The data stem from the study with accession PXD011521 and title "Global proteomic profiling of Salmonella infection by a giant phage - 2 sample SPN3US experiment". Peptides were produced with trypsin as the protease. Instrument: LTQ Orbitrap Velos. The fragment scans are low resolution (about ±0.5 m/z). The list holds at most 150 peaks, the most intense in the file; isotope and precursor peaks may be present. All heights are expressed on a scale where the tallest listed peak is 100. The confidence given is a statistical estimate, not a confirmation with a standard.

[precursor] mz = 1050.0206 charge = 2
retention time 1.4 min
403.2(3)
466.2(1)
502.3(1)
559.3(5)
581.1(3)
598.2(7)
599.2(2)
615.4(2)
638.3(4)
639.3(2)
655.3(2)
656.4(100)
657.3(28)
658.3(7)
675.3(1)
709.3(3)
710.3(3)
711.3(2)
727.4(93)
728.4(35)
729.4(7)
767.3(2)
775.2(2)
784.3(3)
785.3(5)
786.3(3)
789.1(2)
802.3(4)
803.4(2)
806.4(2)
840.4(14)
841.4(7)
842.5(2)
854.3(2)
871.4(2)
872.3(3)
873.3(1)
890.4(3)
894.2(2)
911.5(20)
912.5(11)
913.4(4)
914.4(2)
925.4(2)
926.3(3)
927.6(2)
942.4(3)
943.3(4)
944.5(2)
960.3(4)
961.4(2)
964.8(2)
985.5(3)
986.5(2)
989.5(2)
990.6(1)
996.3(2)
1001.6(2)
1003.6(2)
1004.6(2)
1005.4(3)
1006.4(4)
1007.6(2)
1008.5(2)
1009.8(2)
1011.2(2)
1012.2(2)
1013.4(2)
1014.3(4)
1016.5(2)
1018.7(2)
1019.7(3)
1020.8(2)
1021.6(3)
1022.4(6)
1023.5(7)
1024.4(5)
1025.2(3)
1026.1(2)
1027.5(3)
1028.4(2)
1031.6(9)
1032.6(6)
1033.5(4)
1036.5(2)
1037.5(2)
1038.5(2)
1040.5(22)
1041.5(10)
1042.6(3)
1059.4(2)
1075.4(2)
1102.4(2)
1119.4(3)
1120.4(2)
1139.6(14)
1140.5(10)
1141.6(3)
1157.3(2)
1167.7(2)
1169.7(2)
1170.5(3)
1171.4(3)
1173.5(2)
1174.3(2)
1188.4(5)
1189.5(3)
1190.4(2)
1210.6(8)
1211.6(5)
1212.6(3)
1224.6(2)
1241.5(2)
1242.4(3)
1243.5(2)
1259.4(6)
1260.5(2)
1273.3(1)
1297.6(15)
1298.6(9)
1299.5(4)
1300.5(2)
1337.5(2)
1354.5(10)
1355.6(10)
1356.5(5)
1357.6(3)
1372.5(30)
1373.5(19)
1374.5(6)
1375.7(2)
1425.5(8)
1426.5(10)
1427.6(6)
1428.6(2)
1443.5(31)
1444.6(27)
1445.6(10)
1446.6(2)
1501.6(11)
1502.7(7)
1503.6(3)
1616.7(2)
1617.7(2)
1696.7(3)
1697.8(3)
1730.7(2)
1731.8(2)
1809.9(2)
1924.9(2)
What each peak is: 403.2 y3 +IDR; 559.3 y5 +GV; 656.4 y6 +P; 727.4 y7 +A; 840.4 y8 +I; 911.5 y9 +A; 1040.5 y10 +E; 1139.6 y11 +V; 1210.6 y12 +A; 1297.6 y13 +S; 1501.6 y15 +GF; 598.2 b6; 802.3 b8 +GF; 960.3 b10 +SA; 1059.4 b11 +V; 1188.4 b12 +E; 1259.4 b13 +A; 1372.5 b14 +I; 1443.5 b15 +A; 1696.7 b18 +PGV; 1809.9 b19 +I; 709.3 y7-H2O; 1022.4 y10-H2O; 1023.5 y10-NH3; 581.1 b6-NH3; 784.3 b8-H2O; 785.3 b8-NH3; 871.4 b9-H2O; 872.3 b9-NH3; 942.4 b10-H2O; 943.3 b10-NH3; 1170.5 b12-H2O; 1171.4 b12-NH3; 1242.4 b13-NH3; 1354.5 b14-H2O; 1425.5 b15-H2O; 1426.5 b15-NH3; 599.2 b6 iso1; 657.3 y6 iso1; 728.4 y7 iso1; 786.3 b8-NH3 iso1; 803.4 b8 iso1; 841.4 y8 iso1; 873.3 b9-NH3 iso1; 912.5 y9 iso1; 944.5 b10-NH3 iso1; 961.4 b10 iso1; 1024.4 y10-NH3 iso1; 1041.5 y10 iso1; 1140.5 y11 iso1; 1189.5 b12 iso1; 1211.6 y12 iso1; 1243.5 b13-NH3 iso1; 1260.5 b13 iso1; 1298.6 y13 iso1; 1373.5 b14 iso1; 1427.6 b15-NH3 iso1; 1444.6 b15 iso1; 1502.7 y15 iso1; 1697.8 b18 iso1
Best match: GPVDNDGFSAVEAIAPGVIDR
Assignment confidence: very high
Not ruled out: nothing close
Mods: none | Chemical formula: C91H143N25O32 | Calculated mass: 2098.0331 Da | Error: -3.1 ppm | Explained intensity: 74%